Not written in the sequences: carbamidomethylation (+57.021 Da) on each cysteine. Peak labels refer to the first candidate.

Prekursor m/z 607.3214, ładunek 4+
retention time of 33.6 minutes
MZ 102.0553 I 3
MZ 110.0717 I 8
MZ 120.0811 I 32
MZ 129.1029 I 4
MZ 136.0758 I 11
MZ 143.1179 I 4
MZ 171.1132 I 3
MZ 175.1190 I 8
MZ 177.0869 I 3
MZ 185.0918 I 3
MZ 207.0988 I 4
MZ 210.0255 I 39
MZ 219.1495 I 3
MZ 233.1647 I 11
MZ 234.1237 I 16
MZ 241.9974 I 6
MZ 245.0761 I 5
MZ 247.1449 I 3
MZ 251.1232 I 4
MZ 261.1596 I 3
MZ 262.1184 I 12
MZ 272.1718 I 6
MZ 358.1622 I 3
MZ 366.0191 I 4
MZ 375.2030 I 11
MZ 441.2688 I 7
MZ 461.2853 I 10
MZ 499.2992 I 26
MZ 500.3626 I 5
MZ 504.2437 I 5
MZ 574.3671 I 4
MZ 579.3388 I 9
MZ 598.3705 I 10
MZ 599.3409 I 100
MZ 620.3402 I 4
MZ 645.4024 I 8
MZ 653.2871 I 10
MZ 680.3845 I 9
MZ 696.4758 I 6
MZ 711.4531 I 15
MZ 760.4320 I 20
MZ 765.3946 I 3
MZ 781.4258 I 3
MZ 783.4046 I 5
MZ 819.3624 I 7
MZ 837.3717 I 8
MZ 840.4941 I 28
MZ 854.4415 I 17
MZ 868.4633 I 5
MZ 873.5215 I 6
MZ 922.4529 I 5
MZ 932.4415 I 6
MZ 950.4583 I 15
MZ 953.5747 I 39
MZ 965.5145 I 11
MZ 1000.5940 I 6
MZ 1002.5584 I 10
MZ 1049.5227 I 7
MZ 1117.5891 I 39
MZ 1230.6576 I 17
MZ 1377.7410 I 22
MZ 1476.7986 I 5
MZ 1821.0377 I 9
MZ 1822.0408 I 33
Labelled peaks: 175.12 [y1] | 461.29 [y4] | 574.37 [y5] | 645.40 [y6] | 760.43 [y7] | 873.52 [y8] | 1002.56 [y9] | 1117.59 [y10] | 1230.66 [y11] | 1377.74 [y12] | 1476.80 [y13] | 171.11 [b2] | 653.29 [b6] | 837.37 [b8] | 950.46 [b9] | 1049.52 [b10] | 819.36 [b8-18] | 932.44 [b9-18] | 143.12 [a2] | 358.16 [internal-IDE] | 102.06 [imm E] | 110.07 [imm H] | 120.08 [imm F]
Top candidate: VAEEHSPSIVFIDEIDAIGTKR [almost certain]
Modified residues: none
Theoretical neutral mass: 2425.2489 Da
Source protein: 26S proteasome AAAATPase subunit RPT2a, putative (ACA1_365720, L8GLT4)
Protein's organism: Acanthamoeba castellanii
Observed mass: 2425.256 Da

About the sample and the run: The sample was taken from Acanthamoeba castellanii str. Neff. Sample conditions: strain: Neff; material: purified mature cyst walls. Cleavage enzyme: trypsin.